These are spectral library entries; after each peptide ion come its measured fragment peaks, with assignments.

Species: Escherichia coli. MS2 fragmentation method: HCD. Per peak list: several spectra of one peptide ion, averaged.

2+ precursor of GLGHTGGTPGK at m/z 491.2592
(122.071 5)
(129.103 43) = y1-H2O
(130.087 43) = y1-NH3
(143.105 4)
(143.118 100) = a2
(147.113 62) = y1
(150.067 8)
(167.093 24) = int. GH-CO
(171.113 17) = b2
(175.119 4)
(178.062 10)
(195.088 28) = int. GH
(225.115 5)
(249.164 3)
(260.197 6)
(263.152 4)
(301.185 5) = y3
(317.219 14)
(337.200 19) = a4
(358.138 6)
(365.194 10) = b4
(377.697 60) = y8^2+
(388.688 31)
(394.219 4)
(397.203 4) = y9-H2O^2+
(400.987 4)
(402.985 16)
(406.207 80) = y9^2+
(418.998 4)
(419.996 5)
(420.993 27)
(422.216 4)
(443.225 5)
(446.263 4)
(459.702 4)
(462.750 9) = y10^2+
(471.219 3)
(473.278 4)
(473.741 19)
(482.254 10) = prec-H2O^2+
(482.749 4) = prec-NH3^2+
(495.197 14)
(517.183 4)
(536.263 5)
(552.219 8)
(560.305 6)
(580.284 4) = b7
(617.326 80) = y7
(630.261 7)
(637.307 9)
(647.289 6)
(648.282 6)
(665.302 23)
(687.287 5)
(704.317 7)
(705.297 6)
(722.324 27)
(754.384 16) = y8
(776.369 7)
(793.405 4)
(807.414 10) = a10
(811.407 62) = y9
(818.385 5)
(835.403 11) = b10
Match confidence: good, 95%